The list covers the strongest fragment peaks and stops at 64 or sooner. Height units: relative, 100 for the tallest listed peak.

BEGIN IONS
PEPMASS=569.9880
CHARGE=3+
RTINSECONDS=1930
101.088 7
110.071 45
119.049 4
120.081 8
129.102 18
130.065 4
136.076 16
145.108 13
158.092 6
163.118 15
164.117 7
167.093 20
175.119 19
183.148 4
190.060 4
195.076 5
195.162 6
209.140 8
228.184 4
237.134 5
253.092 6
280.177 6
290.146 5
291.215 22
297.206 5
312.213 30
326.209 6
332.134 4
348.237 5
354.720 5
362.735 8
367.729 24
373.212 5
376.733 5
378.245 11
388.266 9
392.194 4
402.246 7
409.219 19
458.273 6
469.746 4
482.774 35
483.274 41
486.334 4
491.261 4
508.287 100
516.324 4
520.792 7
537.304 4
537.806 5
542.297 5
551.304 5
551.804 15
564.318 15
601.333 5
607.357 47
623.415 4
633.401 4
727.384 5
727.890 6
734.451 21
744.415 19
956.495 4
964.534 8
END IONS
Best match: (+144.10)-K(+144.10)SFTPDHVVYAR
Conf.: confident
Mods: an iTRAQ 4-plex tag on the N-terminus and an iTRAQ 4-plex tag on K1; Theoretical neutral mass: 1706.9348 Da; Error: +4.3 ppm; Share of listed intensity explained: 63%; Protein match: Caveolae-associated protein 1 (CAVIN1, Q6NZI2); Residues: 299-310; Organism: Homo sapiens; Measured neutral mass: 1706.942 Da
Annotation: 110.071 (Imm-H), 120.081 (Imm-F), 136.076 (Imm-Y), 145.108 (tag ion), 158.092 (y1-NH3), 175.119 (y1), 209.140 (int HV-CO), 237.134 (int HV), 253.092 (int DH), 326.209 (b3++), 367.729 (b4-H2O++), 376.733 (b4++), 392.194 (y3-NH3), 409.219 (y3), 469.746 (y8-H2O++), 482.774 (b6++), 483.274 (b6++ isotope), 486.334 (b2-H2O), 491.261 (y4-NH3), 508.287 (y4), 542.297 (b7-H2O++), 551.304 (b7++), 607.357 (y5), 623.415 (a3), 633.401 (b3-H2O), 727.384 (y6-NH3), 734.451 (b4-H2O), 744.415 (y6), 956.495 (y8), 964.534 (b6)

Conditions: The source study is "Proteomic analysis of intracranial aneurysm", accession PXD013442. The sample material stems from Homo sapiens. Sample details: material: brain vessel tissue; groups in itraq mix: control and three intracranial aneurysm subgroups (pooled). The digest was prepared with trypsin. Run on LTQ Orbitrap, fragmented with HCD.